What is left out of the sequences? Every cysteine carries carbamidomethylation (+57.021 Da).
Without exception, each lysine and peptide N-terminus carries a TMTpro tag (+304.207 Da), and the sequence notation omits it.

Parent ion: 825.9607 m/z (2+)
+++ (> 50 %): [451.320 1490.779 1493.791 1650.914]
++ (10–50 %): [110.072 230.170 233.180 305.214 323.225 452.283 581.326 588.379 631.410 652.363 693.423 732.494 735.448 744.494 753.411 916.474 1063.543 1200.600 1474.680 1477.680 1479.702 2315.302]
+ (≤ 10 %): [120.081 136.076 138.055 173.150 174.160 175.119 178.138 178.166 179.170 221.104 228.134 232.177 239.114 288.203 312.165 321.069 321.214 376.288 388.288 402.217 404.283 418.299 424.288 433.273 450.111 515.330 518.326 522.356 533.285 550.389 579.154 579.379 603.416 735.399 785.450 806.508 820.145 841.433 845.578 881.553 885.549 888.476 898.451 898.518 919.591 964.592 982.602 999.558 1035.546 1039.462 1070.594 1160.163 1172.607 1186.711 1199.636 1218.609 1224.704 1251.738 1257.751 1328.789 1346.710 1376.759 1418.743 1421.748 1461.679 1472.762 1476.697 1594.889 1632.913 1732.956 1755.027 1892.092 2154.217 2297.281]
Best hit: FEATYFHK
Estimated confidence: 99%
Other possibilities: n/a
Elemental formula: C67[13C]14H117N13[15N]4O19
Precursor error: +0.3 ppm
Matched intensity: 43%
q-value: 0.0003
Source protein: Propionate--CoA ligase (ACSS2, A0A9F3W016)
Position in protein: 533-540
Explained peaks:
- y1, 451.320
- y2, 588.379
- y3, 735.448
- y4, 898.518
- y5, 999.558
- y6, 1070.594
- y7, 1199.636
- b1, 452.283
- b2, 581.326
- b3, 652.363
- b4, 753.411
- b5, 916.474
- b6, 1063.543
- b7, 1200.600
- b4-H2O, 735.399
- a1, 424.288
- a5, 888.476
- a6, 1035.546
- a7, 1172.607
- precursor, 1650.914
- imm. H, 110.072
- imm. F, 120.081
- imm. Y, 136.076
- tag ion, 305.214

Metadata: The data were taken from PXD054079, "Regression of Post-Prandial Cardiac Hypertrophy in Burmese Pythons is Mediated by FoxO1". Sampled organism(s): Python bivittatus. Conditions of this sample: material: heart ventricle tissue; mixed: pooled feeding timepoints (TMT multiplex). Digestion protease: trypsin. Measured on Q Exactive HF-X. Note that fragments of known charge are reported as if singly charged.